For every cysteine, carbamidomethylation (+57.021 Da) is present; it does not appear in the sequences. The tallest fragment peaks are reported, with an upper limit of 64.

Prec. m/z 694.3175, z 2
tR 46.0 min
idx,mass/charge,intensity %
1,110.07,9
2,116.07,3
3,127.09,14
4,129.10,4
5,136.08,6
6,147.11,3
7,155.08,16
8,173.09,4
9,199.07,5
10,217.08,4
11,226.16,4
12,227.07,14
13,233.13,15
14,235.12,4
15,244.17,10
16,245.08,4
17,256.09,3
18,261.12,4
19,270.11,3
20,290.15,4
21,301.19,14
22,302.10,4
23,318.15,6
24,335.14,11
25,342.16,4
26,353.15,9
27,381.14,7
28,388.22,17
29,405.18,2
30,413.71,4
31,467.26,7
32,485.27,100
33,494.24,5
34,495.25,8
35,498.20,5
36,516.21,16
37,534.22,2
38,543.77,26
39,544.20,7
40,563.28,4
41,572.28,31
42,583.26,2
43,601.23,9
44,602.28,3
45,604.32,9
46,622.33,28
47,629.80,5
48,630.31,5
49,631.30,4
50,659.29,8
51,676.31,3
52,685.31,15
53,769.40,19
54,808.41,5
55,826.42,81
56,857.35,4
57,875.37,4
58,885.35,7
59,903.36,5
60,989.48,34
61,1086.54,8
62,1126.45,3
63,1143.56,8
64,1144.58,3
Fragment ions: y1+ (147.11), y2+ (244.17), y3+ (301.19), y4+ (388.22), y5+ (485.27), y6+ (622.33), y7+ (769.40), y8+ (826.42), y8++ (413.71), y9+ (989.48), y9++ (495.25), y10+ (1086.54), y10++ (543.77), y11+ (1143.56), y11++ (572.28), y12++ (629.80), b2+ (245.08), b3+ (302.10), b8+ (903.36), y1-H2O+ (129.10), y2-H2O+ (226.16), y5-H2O+ (467.26), y6-H2O+ (604.32), y8-H2O+ (808.41), y11-H2O++ (563.28), b2-H2O+ (227.07), b4-H2O+ (381.14), b5-H2O+ (544.20), b6-H2O+ (601.23), b8-H2O+ (885.35), a2+ (217.08), a8+ (875.37), precursor-H2O++ (685.31), internal-GP-CO (127.09), internal-GP (155.08), internal-PY-CO (233.13), internal-HP (235.12), internal-PY (261.12), internal-DGP (270.11), internal-GPY (318.15), internal-GFH (342.16), immonium H (110.07), immonium Y (136.08)
Call: EDGPYGFHPSGPK
Assignment confidence: 99%
Mods: none
Elemental formula: C63H86N16O20
Calculated mass: 1386.6204 Da
Error: +0.0 ppm
Share of listed intensity explained: 85%
Residues whose order the peaks leave open: none

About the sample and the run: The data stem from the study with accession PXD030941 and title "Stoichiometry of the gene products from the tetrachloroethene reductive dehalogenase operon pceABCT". The sample under study is from Dehalobacter restrictus. The proteins had been digested by trypsin. Precursors were fragmented using HCD; instrument: Orbitrap Exploris 480.